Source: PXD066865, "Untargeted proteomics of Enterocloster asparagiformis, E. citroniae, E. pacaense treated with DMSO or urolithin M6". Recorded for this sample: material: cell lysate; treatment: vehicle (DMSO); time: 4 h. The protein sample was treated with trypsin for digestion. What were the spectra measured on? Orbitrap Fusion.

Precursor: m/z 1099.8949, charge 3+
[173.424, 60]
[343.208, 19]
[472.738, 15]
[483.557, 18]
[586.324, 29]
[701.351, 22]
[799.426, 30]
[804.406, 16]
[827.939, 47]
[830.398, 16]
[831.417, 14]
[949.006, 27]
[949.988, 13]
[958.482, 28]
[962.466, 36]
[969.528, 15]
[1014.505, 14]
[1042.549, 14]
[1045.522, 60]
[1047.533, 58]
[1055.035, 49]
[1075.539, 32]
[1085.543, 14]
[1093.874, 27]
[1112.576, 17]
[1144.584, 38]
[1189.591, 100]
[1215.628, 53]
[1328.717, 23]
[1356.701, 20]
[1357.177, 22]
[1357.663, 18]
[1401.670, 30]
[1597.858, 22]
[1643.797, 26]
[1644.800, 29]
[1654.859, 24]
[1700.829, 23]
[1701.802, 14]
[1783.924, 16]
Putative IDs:
1. RAAEGTAFSALNPDLEGPTALAVSKEDATAPAR [secure, 99%]
Modifications: none
Formula: C141H229N41O50
Monoisotopic mass: 3296.6637 Da
Precursor mass error: -0.3 ppm
Intensity explained: 75%
Cleavages seen: 17 of 32
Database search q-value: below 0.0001
Protein match: Large ribosomal subunit protein uL10 (rplJ, C0DBQ7)
Protein positions: 61-93
Taxon: [Clostridium] asparagiforme
Observed mass: 3296.663 Da
Residues whose order the peaks leave open: R1-F8, S9-A10, P13-D14, P18-A20, A28-A30, P31-R33
Peak labels: 1189.591 (b12+); 1045.522 (y10+); 1215.628 (y12+); 1055.035 (y21++); 827.939 (y17++); 1144.584 (y11+); 962.466 (b10+); 1075.539 (b11+); 1401.670 (b14+); 799.426 (y16++); 1644.800 (b16+ isotope); 586.324 (y6+); 958.482 (y9+); 1093.874 (precursor-H2O+++); 949.006 (y19++); 1643.797 (b16+); 1654.859 (y17+); 1328.717 (y13+); 1700.829 (b17+); 701.351 (y7+); 1597.858 (y16+); 1356.701 (b27++); 343.208 (y3+); 1783.924 (y18+); 830.398 (y8+); 804.406 (b8+); 472.738 (b10-H2O++)